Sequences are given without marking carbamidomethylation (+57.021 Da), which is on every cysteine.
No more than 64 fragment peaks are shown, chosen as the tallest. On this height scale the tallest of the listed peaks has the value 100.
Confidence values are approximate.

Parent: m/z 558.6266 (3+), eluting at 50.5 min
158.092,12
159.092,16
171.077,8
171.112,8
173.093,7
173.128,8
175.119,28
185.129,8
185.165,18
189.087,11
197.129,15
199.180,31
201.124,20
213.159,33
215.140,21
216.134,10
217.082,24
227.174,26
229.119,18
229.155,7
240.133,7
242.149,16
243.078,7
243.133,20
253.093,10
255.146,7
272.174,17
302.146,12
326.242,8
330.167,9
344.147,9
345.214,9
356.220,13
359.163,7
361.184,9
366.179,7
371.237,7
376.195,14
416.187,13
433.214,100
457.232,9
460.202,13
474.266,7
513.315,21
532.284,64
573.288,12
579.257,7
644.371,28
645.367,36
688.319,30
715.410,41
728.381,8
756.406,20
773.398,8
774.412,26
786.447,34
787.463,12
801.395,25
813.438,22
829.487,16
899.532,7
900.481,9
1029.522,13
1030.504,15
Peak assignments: 175.119 is y1 +R, 376.195 is y4 +GGS, 433.214 is y5 +G, 532.284 is y6 +V, 645.367 is y7 +I, 774.412 is y8 +E, 216.134 is b2 +SK, 173.093 is b3++ +E, 460.202 is b4 +D, 573.288 is b5 +I, 688.319 is b6 +D, 801.395 is b7 +I, 900.481 is b8 +V, 1029.522 is b9 +E, 158.092 is y1-NH3, 302.146 is y3-NH3, 359.163 is y4-NH3, 416.187 is y5-NH3, 756.406 is y8-H2O, 185.165 is internal IV-CO, 201.124 is internal DI-CO, 213.159 is internal IV, 215.140 is internal EI-CO, 229.119 is internal DI, 243.133 is internal EI, 344.147 is internal DID, 457.232 is internal DIDI
Putative peptide: SKEDIDIVEIVGGGSR (confidence 0.99)
Mods: none
Calculated mass: 1672.8632 Da
Error: -3.1 ppm
Matched intensity: 54%
Bonds covered: 12 of 15
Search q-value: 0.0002
Protein match: Heat shock protein hsp88 (MMYC01_200975, A0A175WGF5)
Protein's organism: Madurella mycetomatis

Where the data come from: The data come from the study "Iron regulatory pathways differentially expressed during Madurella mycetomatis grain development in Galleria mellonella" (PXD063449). Sample origin: Madurella mycetomatis. Experimental condition: strain: MM55; material: mycelia; treatment: iron limitation; time: 7 days; medium: iron-deplete yeast nitrogen base with glucose and glutamine, pH 6.5; extract: SDS lysate, FASP tryptic digest. Digestion was done with trypsin. Acquisition details: instrument Q Exactive, fragmentation HCD.